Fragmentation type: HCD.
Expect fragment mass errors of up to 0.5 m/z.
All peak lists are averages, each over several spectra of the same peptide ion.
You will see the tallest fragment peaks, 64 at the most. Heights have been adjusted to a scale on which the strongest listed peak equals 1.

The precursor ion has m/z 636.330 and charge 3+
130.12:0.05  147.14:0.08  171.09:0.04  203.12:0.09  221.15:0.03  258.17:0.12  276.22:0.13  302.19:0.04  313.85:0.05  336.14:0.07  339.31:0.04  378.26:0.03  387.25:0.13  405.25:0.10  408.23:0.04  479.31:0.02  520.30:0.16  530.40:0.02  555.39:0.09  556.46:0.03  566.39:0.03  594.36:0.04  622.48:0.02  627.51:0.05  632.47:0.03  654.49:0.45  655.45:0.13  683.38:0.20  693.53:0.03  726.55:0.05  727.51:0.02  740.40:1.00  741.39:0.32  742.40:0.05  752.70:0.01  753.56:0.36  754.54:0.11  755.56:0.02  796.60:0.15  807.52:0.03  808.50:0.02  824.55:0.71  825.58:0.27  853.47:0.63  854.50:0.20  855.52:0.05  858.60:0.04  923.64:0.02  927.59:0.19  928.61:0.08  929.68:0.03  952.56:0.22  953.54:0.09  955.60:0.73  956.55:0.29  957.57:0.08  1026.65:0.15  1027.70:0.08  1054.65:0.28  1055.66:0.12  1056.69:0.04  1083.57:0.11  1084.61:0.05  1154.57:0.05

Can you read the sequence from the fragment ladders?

Precursor at m/z 636.330 and 3+, hence neutral mass 1905.968 Da.

y ladder from the C-terminus, baseline water + proton = 19.018:
y1 147.14: +128.12 = K/Q
y2 276.22: +129.08 = E
y3 405.25: +129.03 = E
y4 520.30: +115.05 = D
y5 683.38: +163.08 = Y
y6 740.40: +57.02 = G
y7 853.47: +113.07 = L/I
y8 952.56: +99.09 = V
y9 1083.57: +131.01 = M
y10 1154.57: +71.00 = A
MH+ exceeds the last y ion by 752.41, corresponding to an unresolved gap

The b-ion series, read from the N-terminus, with a start of 1.007 (one proton):
b ion 555.39: +554.38 = an unresolved gap
b ion 654.49: +99.10 = V
b ion 753.56: +99.07 = V
b ion 824.55: +70.99 = A
b ion 955.60: +131.05 = M
b ion 1054.65: +99.05 = V

Putting the steps together: (554.38 Da)VVAMVLGYDEE(K/Q). This is not a full sequence. L is written for L/I.

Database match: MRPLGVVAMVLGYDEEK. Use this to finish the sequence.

- MRPLG: calculated 554.300, observed 554.38
Calculated mass 1905.969 Da; observed 1905.968 Da.

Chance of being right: 0.99
Labelled peaks:
130.12 → y1-NH3
147.14 → y1
203.12 → y3++
258.17 → y2-H2O
276.22 → y2
387.25 → y3-H2O
405.25 → y3
520.30 → y4
555.39 → b5
556.46 → b5 iso1
627.51 → y11++
654.49 → b6
655.45 → b6 iso1
683.38 → y5
740.40 → y6
741.39 → y6 iso1
753.56 → b7
754.54 → b7 iso1
796.60 → a8
824.55 → b8
825.58 → b8 iso1
853.47 → y7
854.50 → y7 iso1
952.56 → y8
953.54 → y8 iso1
955.60 → b9
956.55 → b9 iso1
1054.65 → b10
1055.66 → b10 iso1
1083.57 → y9
1084.61 → y9 iso1
1154.57 → y10